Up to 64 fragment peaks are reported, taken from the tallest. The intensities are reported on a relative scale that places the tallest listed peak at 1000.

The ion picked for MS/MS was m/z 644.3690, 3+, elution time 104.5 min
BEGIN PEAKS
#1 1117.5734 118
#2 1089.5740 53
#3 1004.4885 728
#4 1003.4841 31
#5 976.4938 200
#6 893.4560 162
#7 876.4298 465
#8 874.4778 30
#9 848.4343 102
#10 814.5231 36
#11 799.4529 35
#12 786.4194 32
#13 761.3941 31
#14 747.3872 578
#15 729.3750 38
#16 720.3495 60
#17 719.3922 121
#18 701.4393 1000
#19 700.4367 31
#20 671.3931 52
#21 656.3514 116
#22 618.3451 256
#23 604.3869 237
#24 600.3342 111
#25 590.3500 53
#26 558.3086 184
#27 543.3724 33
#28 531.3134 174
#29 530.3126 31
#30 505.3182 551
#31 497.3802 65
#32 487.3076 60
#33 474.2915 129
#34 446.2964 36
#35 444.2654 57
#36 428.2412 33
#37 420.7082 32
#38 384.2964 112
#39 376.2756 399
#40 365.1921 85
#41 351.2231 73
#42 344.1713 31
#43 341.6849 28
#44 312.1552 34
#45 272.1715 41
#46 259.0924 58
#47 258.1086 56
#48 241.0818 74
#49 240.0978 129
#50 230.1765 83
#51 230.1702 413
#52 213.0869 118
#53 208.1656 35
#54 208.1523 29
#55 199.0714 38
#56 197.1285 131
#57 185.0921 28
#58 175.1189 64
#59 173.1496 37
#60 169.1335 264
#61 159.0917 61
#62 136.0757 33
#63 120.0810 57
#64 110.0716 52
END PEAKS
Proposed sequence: (+229.16)-PFGSEEQLLPVEK(+229.16) (0.99)
Monoisotopic mass: 1930.0817 Da
Mass error: +1.8 ppm
Bonds covered: 11 of 12
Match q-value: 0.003
Taxon: Homo sapiens
Observed mass: 1930.085 Da
Interpreted peaks:
y4: 701.4393
b7: 1004.4885
b5: 747.3872
y2: 505.3182
b6: 876.4298
whole tag: 230.1702
y1: 376.2756
internal PV-CO: 169.1335
b4: 618.3451
y3: 604.3869
a7: 976.4938
b3: 531.3134
internal PV: 197.1285
internal EQ-H2O: 240.0978
b2: 474.2915
a5: 719.3922
b8: 1117.5734
b4-H2O: 600.3342
a6: 848.4343
internal EE-H2O: 241.0818
y4^2+: 351.2231
y2-H2O: 487.3076
internal EE: 259.0924
immonium F: 120.0810
internal EQ: 258.1086
a8: 1089.5740
a4: 590.3500
b5-H2O: 729.3750
y5: 814.5231
a2: 446.2964

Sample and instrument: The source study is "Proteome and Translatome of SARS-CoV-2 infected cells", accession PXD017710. The biological material was derived from Homo sapiens. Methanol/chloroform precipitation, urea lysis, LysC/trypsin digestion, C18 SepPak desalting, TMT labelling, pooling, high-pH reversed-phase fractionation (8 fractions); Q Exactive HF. Proteins were cut into peptides with trypsin. Spectra were recorded on Q Exactive HF using HCD fragmentation.